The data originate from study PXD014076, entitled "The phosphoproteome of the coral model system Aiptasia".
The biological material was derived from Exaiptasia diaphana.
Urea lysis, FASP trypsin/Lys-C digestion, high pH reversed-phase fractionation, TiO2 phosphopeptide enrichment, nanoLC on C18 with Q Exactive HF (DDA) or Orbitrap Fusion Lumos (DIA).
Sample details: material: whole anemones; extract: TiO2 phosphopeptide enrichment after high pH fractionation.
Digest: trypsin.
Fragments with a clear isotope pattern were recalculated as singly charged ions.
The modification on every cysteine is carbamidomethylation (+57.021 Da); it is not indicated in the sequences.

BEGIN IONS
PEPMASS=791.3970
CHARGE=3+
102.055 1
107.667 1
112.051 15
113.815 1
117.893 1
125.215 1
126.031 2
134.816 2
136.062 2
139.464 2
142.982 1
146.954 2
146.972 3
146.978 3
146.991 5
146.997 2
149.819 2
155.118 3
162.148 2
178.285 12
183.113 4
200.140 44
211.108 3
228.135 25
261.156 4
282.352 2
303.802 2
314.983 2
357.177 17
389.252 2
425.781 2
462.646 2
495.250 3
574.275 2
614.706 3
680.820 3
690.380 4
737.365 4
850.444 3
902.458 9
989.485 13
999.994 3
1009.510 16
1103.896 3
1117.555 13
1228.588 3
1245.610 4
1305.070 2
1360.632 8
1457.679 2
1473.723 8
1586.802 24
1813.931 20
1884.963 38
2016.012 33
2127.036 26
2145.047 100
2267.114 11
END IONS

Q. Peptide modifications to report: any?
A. No, there is none to report.

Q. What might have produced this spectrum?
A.
#1 NLEMANLLLDQGASPDSVDKNK (firm, 99%)

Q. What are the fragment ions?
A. 102.06 (imm(E)) | 200.14 (a(2)) | 211.11 (b(2)-17) | 228.14 (b(2)) | 261.16 (y(2)) | 357.18 (b(3)) | 389.25 (y(3)) | 495.25 (y(9)(2+)) | 680.82 (y(13)(2+)) | 690.38 (y(6)) | 737.37 (y(14)(2+)) | 850.44 (y(16)(2+)) | 902.46 (y(8)) | 989.49 (y(9)) | 999.99 (y(19)-17(2+)) | 1117.56 (y(11)) | 1228.59 (y(12)-17) | 1245.61 (y(12)) | 1360.63 (y(13)) | 1473.72 (y(14)) | 1586.80 (y(15)) | 1813.93 (y(17)) | 1884.96 (y(18)) | 2016.01 (y(19)) | 2127.04 (y(20)-18) | 2145.05 (y(20))

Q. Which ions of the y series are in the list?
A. y2, y3, y6, y8, y9, y11, y12, y13, y14, y15, y16, y17, y18, y19 and y20.

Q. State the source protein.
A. Ankyrin (A0A913WWW2), residues 479 to 500; it is shared, with other genes numbering 1.